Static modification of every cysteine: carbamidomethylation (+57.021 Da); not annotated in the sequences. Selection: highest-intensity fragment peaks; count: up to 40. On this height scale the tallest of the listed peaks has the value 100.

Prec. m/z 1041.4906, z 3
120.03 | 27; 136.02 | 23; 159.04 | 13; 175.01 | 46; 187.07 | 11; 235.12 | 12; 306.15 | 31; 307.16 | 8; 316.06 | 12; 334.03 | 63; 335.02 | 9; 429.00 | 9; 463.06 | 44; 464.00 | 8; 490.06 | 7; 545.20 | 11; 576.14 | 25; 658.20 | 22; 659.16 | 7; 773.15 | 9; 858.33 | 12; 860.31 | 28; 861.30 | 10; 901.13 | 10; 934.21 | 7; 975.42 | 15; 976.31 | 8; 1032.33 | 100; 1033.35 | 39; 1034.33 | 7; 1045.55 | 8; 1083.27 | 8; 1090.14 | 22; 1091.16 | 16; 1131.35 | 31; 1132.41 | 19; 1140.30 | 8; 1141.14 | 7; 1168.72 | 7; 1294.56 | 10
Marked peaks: y1 at 175.01; y4 at 545.20; y5 at 658.20; y6 at 773.15; y7 at 860.31; y8 at 975.42; y9 at 1032.33; y10 at 1131.35; y11 at 1294.56; b2 at 334.03; b3 at 463.06; b4 at 576.14; b8 at 1034.33; b15(2+) at 858.33; b2-H2O at 316.06; a2 at 306.15; imm. F at 120.03; imm. Y at 136.02; imm. W at 159.04; b3 13C at 464.00; y5 13C at 659.16; y7 13C at 861.30; y9 13C at 1033.35; y10 13C at 1132.41
Plausible peptides:
- FWEIISEEHGIDSN(deam)GIYVGDSDLQLER	medium
Observed mass: 3121.450 Da

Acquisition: The study's record names Drosophila melanogaster and Homo sapiens. Recorded for this sample: strain: S2. Cleavage enzyme: trypsin. Acquisition was done on Orbitrap Fusion. Expect fragment mass errors of up to 0.5 m/z.